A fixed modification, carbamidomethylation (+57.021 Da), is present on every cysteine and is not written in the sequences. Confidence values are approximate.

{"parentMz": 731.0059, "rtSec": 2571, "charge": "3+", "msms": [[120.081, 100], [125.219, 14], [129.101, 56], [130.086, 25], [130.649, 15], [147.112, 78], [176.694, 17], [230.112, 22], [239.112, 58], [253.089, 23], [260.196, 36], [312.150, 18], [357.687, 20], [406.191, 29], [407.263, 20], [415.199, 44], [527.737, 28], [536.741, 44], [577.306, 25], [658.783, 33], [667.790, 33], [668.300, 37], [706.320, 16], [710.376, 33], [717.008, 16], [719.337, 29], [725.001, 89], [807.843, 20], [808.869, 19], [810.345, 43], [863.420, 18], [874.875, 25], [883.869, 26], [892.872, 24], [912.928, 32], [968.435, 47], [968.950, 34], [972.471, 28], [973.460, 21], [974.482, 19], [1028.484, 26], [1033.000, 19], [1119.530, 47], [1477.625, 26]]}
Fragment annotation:
147.11,y1 +K
260.20,y2 +I
407.26,y3 +F
710.38,y6 +SSE
972.47,y8 +DF
1119.53,y9 +F
1477.63,y12 +DQD
807.84,y13^2 +H
912.93,y15^2 +PL
239.11,b2 +HT
577.31,b5 +QPL
357.69,b6^2 +H
415.20,b7^2 +D
536.74,b9^2 +QD
667.79,b11^2 +FD
892.87,b15^2
129.10,y1-18
130.09,y1-17
968.44,y16-17^2
406.19,b7-18^2
527.74,b9-18^2
658.78,b11-18^2
883.87,b15-18^2
725.00,prec-18^3
230.11,internal TQ
253.09,internal HD
120.08,immonium F
Match: HTQPLHDQDFDFSSEFIK, high
Mods: none
Chemical formula: C99H139N25O32
Share of listed intensity explained: 73%
Cleavages seen: 12 of 17
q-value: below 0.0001
Protein match: Probable calcium-binding mitochondrial carrier K02F3.2 (K02F3.2, Q21153)
Location: 158-175

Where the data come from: Sample source (organism): Caenorhabditis elegans. Sample conditions: material: embryos; treatment: heat stress (26 °C); extract: GFP-Trap immunoprecipitation. Cleaved with trypsin. These are HCD spectra acquired on Orbitrap Exploris 480.